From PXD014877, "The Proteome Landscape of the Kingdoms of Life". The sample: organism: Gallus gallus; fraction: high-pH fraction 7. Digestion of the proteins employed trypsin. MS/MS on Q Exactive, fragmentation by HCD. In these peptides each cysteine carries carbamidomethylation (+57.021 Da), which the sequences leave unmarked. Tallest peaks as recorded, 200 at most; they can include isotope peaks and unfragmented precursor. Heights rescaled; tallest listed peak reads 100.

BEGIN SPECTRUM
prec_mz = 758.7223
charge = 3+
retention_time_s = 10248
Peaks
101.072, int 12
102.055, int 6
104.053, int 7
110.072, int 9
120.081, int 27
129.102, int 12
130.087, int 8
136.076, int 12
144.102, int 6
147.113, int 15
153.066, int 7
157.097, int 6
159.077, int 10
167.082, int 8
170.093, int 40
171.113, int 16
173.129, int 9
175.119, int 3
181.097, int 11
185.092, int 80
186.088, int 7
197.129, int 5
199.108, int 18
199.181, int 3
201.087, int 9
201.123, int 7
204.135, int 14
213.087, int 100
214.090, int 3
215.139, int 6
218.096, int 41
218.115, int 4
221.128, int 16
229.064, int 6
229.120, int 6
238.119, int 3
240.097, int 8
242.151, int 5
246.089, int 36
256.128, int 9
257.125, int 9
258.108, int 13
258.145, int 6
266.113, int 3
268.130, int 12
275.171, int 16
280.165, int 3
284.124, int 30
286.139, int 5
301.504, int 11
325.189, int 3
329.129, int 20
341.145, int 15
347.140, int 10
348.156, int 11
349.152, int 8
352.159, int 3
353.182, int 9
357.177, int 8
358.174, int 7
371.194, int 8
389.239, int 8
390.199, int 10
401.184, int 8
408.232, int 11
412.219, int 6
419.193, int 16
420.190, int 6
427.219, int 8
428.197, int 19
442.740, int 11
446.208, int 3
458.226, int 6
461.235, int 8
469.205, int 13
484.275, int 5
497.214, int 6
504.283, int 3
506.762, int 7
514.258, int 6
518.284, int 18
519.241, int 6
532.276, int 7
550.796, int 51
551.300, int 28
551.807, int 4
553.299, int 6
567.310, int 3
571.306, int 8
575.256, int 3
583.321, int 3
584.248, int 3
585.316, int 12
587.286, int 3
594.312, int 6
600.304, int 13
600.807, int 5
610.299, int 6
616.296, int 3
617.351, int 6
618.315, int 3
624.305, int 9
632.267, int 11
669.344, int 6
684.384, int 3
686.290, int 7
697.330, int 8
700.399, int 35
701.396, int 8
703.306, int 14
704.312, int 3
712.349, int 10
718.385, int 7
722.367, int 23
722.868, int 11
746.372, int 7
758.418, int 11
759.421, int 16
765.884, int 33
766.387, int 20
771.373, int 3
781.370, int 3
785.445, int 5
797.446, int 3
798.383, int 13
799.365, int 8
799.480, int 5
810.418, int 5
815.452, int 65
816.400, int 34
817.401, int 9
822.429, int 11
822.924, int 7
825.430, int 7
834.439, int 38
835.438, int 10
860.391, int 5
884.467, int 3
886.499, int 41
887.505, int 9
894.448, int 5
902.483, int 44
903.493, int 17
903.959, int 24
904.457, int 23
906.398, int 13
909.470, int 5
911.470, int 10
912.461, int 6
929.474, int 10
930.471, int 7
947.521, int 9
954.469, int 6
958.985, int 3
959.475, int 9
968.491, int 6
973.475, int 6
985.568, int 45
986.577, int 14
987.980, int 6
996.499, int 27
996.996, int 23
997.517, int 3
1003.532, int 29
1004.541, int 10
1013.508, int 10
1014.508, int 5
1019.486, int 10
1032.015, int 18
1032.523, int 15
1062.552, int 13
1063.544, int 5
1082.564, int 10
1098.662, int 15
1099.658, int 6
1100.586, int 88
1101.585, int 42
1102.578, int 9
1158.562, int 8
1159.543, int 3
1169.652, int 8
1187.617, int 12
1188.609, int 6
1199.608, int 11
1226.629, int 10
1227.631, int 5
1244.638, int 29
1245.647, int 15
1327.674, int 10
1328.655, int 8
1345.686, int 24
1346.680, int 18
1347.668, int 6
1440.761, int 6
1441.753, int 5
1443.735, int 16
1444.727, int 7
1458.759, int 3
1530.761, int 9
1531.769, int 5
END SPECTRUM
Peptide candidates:
1. NMTVEQLLTGSPTSPTVELEK (0.99)
PTMs: none
Mass error: -0.4 ppm
Taxon: Gallus gallus
Neutral mass: 2273.145 Da
Order not shown by the fragments: N1-M2, P15-T16, L19-E20
Peak identities: {"101.072": "immonium Q", "102.055": "immonium E", "104.053": "immonium M", "129.102": "y1-H2O", "130.087": "y1-NH3", "147.113": "y1", "218.096": "a2", "229.064": "b2-NH3", "246.089": "b2", "258.145": "y2-H2O", "268.130": "internal SPT-H2O", "286.139": "internal SPT", "329.129": "b3-H2O", "347.140": "b3", "353.182": "internal EQL-H2O", "357.177": "internal VEQ", "371.194": "internal EQL", "389.239": "y3", "408.232": "y7++", "427.219": "internal PTVE", "428.197": "b4-H2O", "442.740": "y8-H2O++", "446.208": "b4", "458.226": "internal TVEQ", "484.275": "internal EQLL", "518.284": "y4", "550.796": "y10++", "551.300": "y10++ isotope", "551.807": "y10++ 2nd isotope", "575.256": "b5", "594.312": "y11++", "617.351": "y5", "669.344": "internal PTVELE", "686.290": "b6-NH3", "703.306": "b6", "704.312": "b6 isotope", "797.446": "y7-H2O", "798.383": "b7-H2O", "799.365": "b7-NH3", "815.452": "y7", "816.400": "b7", "817.401": "b7 isotope", "884.467": "y8-H2O", "902.483": "y8", "903.493": "y8 isotope", "911.470": "b8-H2O", "912.461": "b8-NH3", "929.474": "b8", "930.471": "b8 isotope", "1003.532": "y9", "1004.541": "y9 isotope", "1013.508": "b9-NH3", "1014.508": "b9-NH3 isotope", "1082.564": "y10-H2O", "1100.586": "y10", "1101.585": "y10 isotope", "1187.617": "y11", "1226.629": "y12-H2O", "1227.631": "y12-H2O isotope", "1244.638": "y12", "1245.647": "y12 isotope", "1327.674": "y13-H2O", "1328.655": "y13-NH3", "1345.686": "y13", "1346.680": "y13 isotope", "1440.761": "y14-H2O", "1441.753": "y14-H2O isotope", "1458.759": "y14"}